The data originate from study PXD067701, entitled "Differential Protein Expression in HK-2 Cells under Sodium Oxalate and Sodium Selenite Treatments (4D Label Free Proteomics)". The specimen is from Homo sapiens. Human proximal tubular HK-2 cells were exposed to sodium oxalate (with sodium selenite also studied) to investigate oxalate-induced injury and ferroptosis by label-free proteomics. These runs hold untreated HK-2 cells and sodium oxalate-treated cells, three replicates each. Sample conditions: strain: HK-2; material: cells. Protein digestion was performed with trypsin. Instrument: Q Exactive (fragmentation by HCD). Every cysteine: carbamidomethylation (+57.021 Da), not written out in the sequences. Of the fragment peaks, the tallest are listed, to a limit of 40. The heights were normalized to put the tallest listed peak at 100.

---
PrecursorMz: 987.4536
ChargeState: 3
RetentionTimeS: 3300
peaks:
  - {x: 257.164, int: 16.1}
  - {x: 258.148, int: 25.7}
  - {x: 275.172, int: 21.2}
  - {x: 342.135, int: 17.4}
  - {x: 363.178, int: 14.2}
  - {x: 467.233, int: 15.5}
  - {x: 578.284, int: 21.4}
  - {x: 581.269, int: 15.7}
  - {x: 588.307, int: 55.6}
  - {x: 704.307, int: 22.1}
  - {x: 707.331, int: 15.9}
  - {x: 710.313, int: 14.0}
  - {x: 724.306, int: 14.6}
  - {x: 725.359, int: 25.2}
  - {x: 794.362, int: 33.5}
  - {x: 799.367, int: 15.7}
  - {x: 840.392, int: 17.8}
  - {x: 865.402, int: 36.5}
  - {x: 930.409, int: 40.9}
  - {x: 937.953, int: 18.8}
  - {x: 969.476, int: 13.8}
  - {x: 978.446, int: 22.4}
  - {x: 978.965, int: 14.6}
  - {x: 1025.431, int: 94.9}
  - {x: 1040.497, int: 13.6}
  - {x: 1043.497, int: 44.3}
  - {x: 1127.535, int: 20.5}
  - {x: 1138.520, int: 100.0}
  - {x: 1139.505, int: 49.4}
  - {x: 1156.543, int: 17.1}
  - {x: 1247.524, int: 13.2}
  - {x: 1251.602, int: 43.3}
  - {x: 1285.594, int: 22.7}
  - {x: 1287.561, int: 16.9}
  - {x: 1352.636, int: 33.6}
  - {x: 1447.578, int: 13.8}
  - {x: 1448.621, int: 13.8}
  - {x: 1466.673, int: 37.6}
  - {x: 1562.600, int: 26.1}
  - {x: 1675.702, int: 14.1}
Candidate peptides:
1. TDLHNEGYILELDCCSSLDHPTDQK - 99%
Formula: C123H190N34O47S2
Cleavages seen: 16 of 24
From protein: Raftlin (RFTN1, Q14699)
Protein's organism: Homo sapiens
Interpreted peaks: y2 (275.172), y5 (588.307), y6 (725.359), y6^2 (363.178), y7 (840.392), y9 (1040.497), y10 (1127.535), y11 (1287.561), y12 (1447.578), y12^2 (724.306), y13 (1562.600), y14 (1675.702), y21^2 (1247.524), b4 (467.233), b5 (581.269), b6 (710.313), b8 (930.409), b9 (1043.497), b10 (1156.543), b11 (1285.594), y2-NH3 (258.148)